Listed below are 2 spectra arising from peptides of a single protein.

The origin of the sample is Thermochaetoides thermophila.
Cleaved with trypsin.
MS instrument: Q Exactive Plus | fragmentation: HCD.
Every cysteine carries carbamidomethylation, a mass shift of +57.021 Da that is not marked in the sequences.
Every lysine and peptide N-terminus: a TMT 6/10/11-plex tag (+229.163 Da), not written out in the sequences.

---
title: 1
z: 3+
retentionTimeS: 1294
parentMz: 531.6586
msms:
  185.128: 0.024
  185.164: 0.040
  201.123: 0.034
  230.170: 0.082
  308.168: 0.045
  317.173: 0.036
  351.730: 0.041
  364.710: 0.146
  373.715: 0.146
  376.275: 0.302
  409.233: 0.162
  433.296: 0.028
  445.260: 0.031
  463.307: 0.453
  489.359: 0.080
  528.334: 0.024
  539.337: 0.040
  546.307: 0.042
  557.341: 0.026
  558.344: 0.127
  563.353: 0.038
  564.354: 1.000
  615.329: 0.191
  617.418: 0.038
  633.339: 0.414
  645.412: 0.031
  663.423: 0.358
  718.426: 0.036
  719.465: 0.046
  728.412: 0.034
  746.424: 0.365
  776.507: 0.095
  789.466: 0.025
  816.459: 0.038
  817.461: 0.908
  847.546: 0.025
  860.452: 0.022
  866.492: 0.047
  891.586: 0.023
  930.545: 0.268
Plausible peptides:
1. STAGSLALVTSK	0.99
Peaks accounted for:
internal-LA	185.128
internal-SL	201.123
cleaved tag	230.170
y1	376.275
y2	463.307
b4	546.307
y3	564.354
b5-18	615.329
b5	633.339
y4-18	645.412
y4	663.423
a6	718.426
b6-18	728.412
b6	746.424
y5	776.507
a7	789.466
b7	817.461
y6	847.546
b8	930.545

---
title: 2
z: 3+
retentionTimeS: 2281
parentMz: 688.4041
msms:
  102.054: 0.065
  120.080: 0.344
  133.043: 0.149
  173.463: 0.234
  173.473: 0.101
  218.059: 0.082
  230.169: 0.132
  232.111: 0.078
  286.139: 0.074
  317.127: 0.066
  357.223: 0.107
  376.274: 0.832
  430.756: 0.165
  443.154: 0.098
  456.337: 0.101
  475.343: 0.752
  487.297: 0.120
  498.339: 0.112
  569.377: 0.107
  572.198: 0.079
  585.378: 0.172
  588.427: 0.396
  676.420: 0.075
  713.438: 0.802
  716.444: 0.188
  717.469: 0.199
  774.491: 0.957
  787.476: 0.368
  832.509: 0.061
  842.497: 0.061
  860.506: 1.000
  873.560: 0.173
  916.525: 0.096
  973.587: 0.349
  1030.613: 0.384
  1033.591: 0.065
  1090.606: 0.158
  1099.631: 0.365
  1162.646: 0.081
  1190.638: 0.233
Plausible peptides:
1. LLEQFLGCVGELVK	0.99
Peaks accounted for:
immonium E	102.054
immonium F	120.080
immonium C(cam)	133.043
internal-GC	218.059
cleaved tag	230.169
internal-VGE	286.139
internal-GCV	317.127
y1	376.274
b2	456.337
y2	475.343
b3	585.378
y3	588.427
b4	713.438
y4	717.469
y5	774.491
a5	832.509
b5-18	842.497
b5	860.506
y6	873.560
b6	973.587
b7	1030.613
y7	1033.591
y8	1090.606
a8	1162.646
b8	1190.638

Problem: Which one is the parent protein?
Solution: General negative regulator of transcription subunit 1 (CTHT_0042750, G0SAL9, Chaetomium thermophilum).